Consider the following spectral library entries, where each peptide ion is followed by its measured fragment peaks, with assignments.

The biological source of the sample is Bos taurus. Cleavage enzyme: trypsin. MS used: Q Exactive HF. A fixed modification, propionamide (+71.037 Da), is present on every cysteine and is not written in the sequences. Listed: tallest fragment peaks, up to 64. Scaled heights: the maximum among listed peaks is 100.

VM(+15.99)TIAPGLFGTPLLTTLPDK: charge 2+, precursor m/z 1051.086
(147.946 6)
(157.133 8) (internal IA-CO)
(166.086 29)
(185.129 8) (internal IA)
(215.141 7)
(229.175 7)
(230.083 6)
(231.080 8) (internal M(+15.99)T-H2O)
(247.112 39) (b2+)
(249.091 10) (internal M(+15.99)T)
(268.166 8) (internal PGL)
(277.508 6)
(290.273 6)
(303.571 12)
(318.146 11)
(328.754 7)
(330.147 30) (b3-H2O+)
(335.176 7)
(344.161 10) (internal M(+15.99)TI-H2O)
(348.160 37) (b3+)
(359.192 29) (y3+)
(362.174 9) (internal M(+15.99)TI)
(372.159 8)
(385.249 8)
(401.185 14)
(415.237 12)
(417.211 7)
(419.193 9)
(433.252 9)
(443.230 27) (b4-H2O+)
(450.266 9)
(461.242 14) (b4+)
(472.277 6) (y4+)
(486.275 9)
(504.284 8) (a5+)
(514.269 31) (b5-H2O+)
(525.219 7)
(532.283 18) (b5+)
(541.303 8) (y10-NH3++)
(555.289 12)
(573.311 13)
(674.360 10) (y6+)
(701.128 7)
(785.447 12) (y15++)
(785.938 7)
(945.477 9)
(997.585 37) (y9+)
(997.939 7)
(1155.652 24) (y11+)
(1194.685 7)
(1211.694 8)
(1302.739 15) (y12+)
(1303.724 13)
(1569.891 100) (y15+)
(1640.919 23) (y16+)
Confidence in the match: almost certain, 99%

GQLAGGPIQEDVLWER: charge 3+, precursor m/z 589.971
(129.102 21)
(130.087 6)
(136.076 11)
(141.102 10)
(143.118 24)
(147.113 15)
(159.092 8) (imm(W))
(168.396 6)
(169.044 7)
(169.061 10) (b2-NH3+)
(171.112 11)
(173.128 10)
(175.119 18) (y1+)
(177.103 22)
(180.102 32)
(182.031 6)
(183.113 17)
(183.149 7)
(186.087 37) (b2+)
(200.073 8)
(205.098 18)
(229.118 6)
(234.144 13)
(261.126 19)
(272.175 13)
(299.171 25) (b3+)
(300.171 12)
(303.549 10)
(303.582 10)
(305.182 22)
(315.168 9)
(318.094 8)
(318.180 38)
(318.890 6)
(319.180 7)
(388.257 16)
(418.265 22)
(484.254 9) (b6+)
(487.300 13)
(490.242 30) (y3+)
(495.777 15)
(503.282 9)
(517.337 12)
(557.316 10)
(580.761 7)
(603.324 29) (y4+)
(632.361 17)
(702.399 10) (y5+)
(713.418 100)
(733.435 24)
(745.440 8)
(746.442 9)
(796.453 15)
(817.424 19) (y6+)
(860.462 38)
(880.500 27)
(946.466 29) (y7+)
(963.465 7)
(995.445 15)
(1009.555 12)
(1064.472 98)
(1074.521 19) (y8+)
(1092.469 11)
Confidence in the match: almost certain, 99%

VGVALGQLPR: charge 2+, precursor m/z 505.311
(70.065 17) (imm(P))
(72.081 100) (imm(V))
(74.061 7)
(84.044 7) (imm(Q-NH3))
(84.081 8)
(86.060 6)
(86.097 70) (imm(L/I))
(110.071 8)
(110.375 3)
(113.071 8)
(115.087 4)
(120.081 18)
(129.102 18) (a2+)
(130.086 6)
(131.081 14)
(136.076 33)
(143.118 3) (internal VA-CO)
(147.113 14)
(157.097 18) (b2+)
(157.133 6) (internal AL-CO)
(159.076 15)
(171.113 8) (internal VA)
(173.129 6)
(175.119 9) (y1+)
(183.114 5)
(185.128 4) (internal AL)
(199.180 14)
(201.123 5)
(211.143 8) (internal LP)
(212.972 8)
(219.150 4)
(227.175 5)
(228.133 16) (internal GVA)
(230.149 3)
(242.150 3) (internal QL)
(248.160 12)
(255.143 7) (y2-NH3+)
(256.165 27) (b3+)
(272.171 9) (y2+)
(276.135 7)
(313.224 3)
(327.201 8) (b4+)
(341.217 7) (internal GVAL)
(347.226 7)
(385.258 5) (y3+)
(395.269 5)
(412.295 4)
(433.751 7)
(434.253 7)
(460.311 4)
(489.242 3)
(496.301 5) (precursor-H2O++)
(513.311 6) (y4+)
(570.333 67) (y5+)
(573.394 7)
(683.416 35) (y6+)
(688.419 9)
(754.454 49) (y7+)
(851.484 8)
(853.523 4) (y8+)
(910.549 8) (y9+)
Confidence in the match: almost certain, 99%

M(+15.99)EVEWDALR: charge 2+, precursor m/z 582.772
(84.045 7) (imm(E-H2O))
(86.097 30) (imm(L/I))
(87.707 4)
(98.714 4)
(101.071 5)
(102.055 8) (imm(E))
(110.071 5)
(120.048 7) (a1+)
(120.080 3)
(121.442 3)
(129.102 6)
(130.065 3)
(136.076 13)
(138.597 3)
(147.113 3)
(155.797 3)
(159.091 5) (imm(W))
(175.119 26) (y1+)
(185.055 11)
(185.092 17)
(195.076 8)
(201.123 6) (internal EV-CO)
(213.087 7) (b2-CH4SO+)
(229.117 10) (internal EV)
(230.064 3)
(249.090 41) (a2+)
(249.158 4)
(250.163 4)
(259.074 30) (b2-H2O+)
(260.055 5)
(264.533 3)
(276.138 3)
(277.085 58) (b2+)
(284.124 8)
(284.160 14)
(288.203 7) (y2+)
(294.144 6)
(303.567 5)
(312.154 17) (b3-CH4SO+)
(348.158 4) (a3+)
(358.144 5) (b3-H2O+)
(359.239 43) (y3+)
(368.147 4)
(376.153 45) (b3+)
(441.198 4) (b4-CH4SO+)
(474.266 41) (y4+)
(514.246 12)
(550.770 25) (precursor-CH4SO++)
(564.753 8)
(574.255 3) (precursor-NH3++)
(590.576 4)
(660.345 55) (y5+)
(697.257 3)
(771.370 10) (y6-H2O+)
(789.219 4)
(789.386 100) (y6+)
(888.457 73) (y7+)
(999.489 4) (y8-H2O+)
(1017.489 11) (y8+)
(1027.480 24)
Confidence in the match: almost certain, 99%

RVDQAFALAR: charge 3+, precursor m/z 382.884
(84.045 15) (imm(Q-NH3))
(84.081 8)
(86.097 64) (imm(L/I))
(87.056 3)
(101.071 4) (imm(Q))
(102.055 9)
(104.120 3)
(110.072 3)
(112.087 4) (imm(R-NH3))
(120.081 100) (b2-NH3++)
(121.378 3)
(129.102 12)
(130.086 6)
(136.077 4)
(143.118 13)
(147.113 8)
(157.134 30) (internal AL-CO)
(158.093 5) (y1-NH3+)
(171.113 6)
(175.119 28) (y1+)
(175.762 3)
(185.128 11) (internal AL)
(191.118 6) (internal AF-CO)
(212.973 16)
(219.113 5) (internal AF)
(229.129 6) (y2-NH3+)
(236.137 4)
(246.155 10) (y2+)
(250.137 4) (b4++)
(253.635 4)
(303.570 5)
(341.221 4)
(359.241 27) (y3+)
(371.203 21) (b3+)
(388.231 14)
(390.514 4)
(430.278 56) (y4+)
(461.258 8)
(499.261 45) (b4+)
(507.260 4)
(517.793 6)
(524.266 4)
(542.304 17) (a5+)
(570.299 38) (b5+)
(577.347 24) (y5+)
(581.282 37)
(717.363 5) (b6+)
Confidence in the match: almost certain, 99%